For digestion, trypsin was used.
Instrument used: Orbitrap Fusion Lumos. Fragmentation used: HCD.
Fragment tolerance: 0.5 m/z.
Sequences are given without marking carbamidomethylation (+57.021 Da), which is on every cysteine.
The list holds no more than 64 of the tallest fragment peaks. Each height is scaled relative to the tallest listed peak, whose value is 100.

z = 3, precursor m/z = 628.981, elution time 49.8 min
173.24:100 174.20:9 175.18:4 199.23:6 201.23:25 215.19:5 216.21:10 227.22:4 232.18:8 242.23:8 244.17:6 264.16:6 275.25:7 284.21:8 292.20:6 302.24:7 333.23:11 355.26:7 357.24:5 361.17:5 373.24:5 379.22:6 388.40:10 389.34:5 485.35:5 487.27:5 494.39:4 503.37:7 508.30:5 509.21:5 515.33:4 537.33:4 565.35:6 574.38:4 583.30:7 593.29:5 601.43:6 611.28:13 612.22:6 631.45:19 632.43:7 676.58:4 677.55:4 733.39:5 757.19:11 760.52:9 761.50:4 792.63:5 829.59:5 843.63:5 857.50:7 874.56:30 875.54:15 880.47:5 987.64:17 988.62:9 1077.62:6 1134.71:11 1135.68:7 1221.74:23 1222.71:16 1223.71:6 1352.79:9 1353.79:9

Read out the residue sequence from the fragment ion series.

Taking the precursor at m/z 628.981 with its charge of 3+, we get a neutral mass of 1883.921 Da.

y ladder (C-terminus first), start = water + proton (19.018):
y2 275.25: +256.23 = a mass that would fit K/Q + K/Q
y3 388.40: +113.15 = L/I
y4 503.37: +114.97 = D
y5 574.38: +71.01 = A
y6 631.45: +57.07 = G
y7 760.52: +129.07 = E
y8 874.56: +114.04 = N
y9 987.64: +113.08 = L/I
y10 1134.71: +147.07 = F
y11 1221.74: +87.03 = S
y12 1352.79: +131.05 = M
MH+ - last y ion: 532.14 = residues left unassigned

b fragments, read from the N-terminus, starting with one proton (1.007):
b2 201.23: +200.22 = tentatively A + E, or L/I + S, or T + V, order unknown
b3 302.24: +101.01 = T
b4 373.24: +71.00 = A

From b 373.24, y 1352.79 and the neutral mass: 159.91 = C(+57.02)

Combined: [200.22 Da]TACMSFLNEGADL[256.23 Da]. These steps give only the mass of each gap. Any L could be I.

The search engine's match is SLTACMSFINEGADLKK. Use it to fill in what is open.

200.22 = SL (calculated 200.116)
256.23 = KK (calculated 256.190)
Its calculated mass is 1883.912 Da, and the precursor gives 1883.921.

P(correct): 0.99
Matched peaks:
275.25: y2
388.40: y3
503.37: y4
574.38: y5
631.45: y6
760.52: y7
874.56: y8
987.64: y9
494.39: y9++
1134.71: y10
1221.74: y11
611.28: y11++
1352.79: y12
757.19: y13++
792.63: y14++
201.23: b2
302.24: b3
373.24: b4
857.50: y8-NH3
284.21: b3-H2O
355.26: b4-H2O
515.33: b5-H2O
733.39: b7-H2O
880.47: b8-H2O
173.24: a2
632.43: y6 isotope
761.50: y7 isotope
875.54: y8 isotope
988.62: y9 isotope
1135.68: y10 isotope
1222.71: y11 isotope
1353.79: y12 isotope